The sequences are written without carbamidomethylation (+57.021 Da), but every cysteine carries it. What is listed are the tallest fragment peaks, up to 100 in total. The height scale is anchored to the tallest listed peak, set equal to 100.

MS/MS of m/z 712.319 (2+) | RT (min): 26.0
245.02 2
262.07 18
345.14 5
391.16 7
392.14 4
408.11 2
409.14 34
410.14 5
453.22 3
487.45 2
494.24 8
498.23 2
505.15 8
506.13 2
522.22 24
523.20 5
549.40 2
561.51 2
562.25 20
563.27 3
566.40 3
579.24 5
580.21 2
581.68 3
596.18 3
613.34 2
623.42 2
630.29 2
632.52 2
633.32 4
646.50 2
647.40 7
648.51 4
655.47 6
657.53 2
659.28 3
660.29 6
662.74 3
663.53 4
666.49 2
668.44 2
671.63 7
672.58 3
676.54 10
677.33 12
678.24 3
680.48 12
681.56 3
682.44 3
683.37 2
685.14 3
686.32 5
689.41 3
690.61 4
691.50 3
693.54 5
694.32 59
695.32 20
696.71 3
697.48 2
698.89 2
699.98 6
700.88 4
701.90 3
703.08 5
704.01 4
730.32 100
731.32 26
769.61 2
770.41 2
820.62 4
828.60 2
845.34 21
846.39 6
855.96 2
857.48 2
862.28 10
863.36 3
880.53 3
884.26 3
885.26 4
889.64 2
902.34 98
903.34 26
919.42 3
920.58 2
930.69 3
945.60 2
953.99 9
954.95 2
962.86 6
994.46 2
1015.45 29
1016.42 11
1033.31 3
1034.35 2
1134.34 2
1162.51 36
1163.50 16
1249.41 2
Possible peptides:
* NM[Oxidation]FLGDPAGNTDR | 0.99
Mods: oxidation on M2; Calculated mass: 1422.6198 Da; Bonds covered: 9 of 12; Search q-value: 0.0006; Protein: Dye-decolorizing peroxidase (dyp, I6Y4U9); Residues the ladder does not order: N1-M2, N10-D12
Ion assignments:
  633.32 y6
  730.32 y7
  845.34 y8
  902.34 y9
  1015.45 y10
  1162.51 y11
  262.07 b2
  409.14 b3
  522.22 b4
  579.24 b5
  694.32 b6
  862.28 b8
  919.42 b9
  1249.41 b12
  884.26 y9-H2O
  245.02 b2-NH3
  677.33 b6-NH3
  494.24 a4
  505.15 b4-NH3 or y4
  562.25 y5 or b5-NH3
  410.14 b3+i
  523.20 b4+i
  580.21 b5+i
  678.24 b6-NH3+i
  695.32 b6+i
  731.32 y7+i
  846.39 y8+i
  863.36 b8+i
  903.34 y9+i
  920.58 b9+i
  1163.50 y11+i

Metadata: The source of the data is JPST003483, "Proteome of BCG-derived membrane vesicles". Material from Mycobacterium tuberculosis variant bovis BCG was analysed. The protease here was trypsin. MS/MS acquired on LTQ Orbitrap Velos Pro. Expect fragment mass errors of up to 0.5 m/z.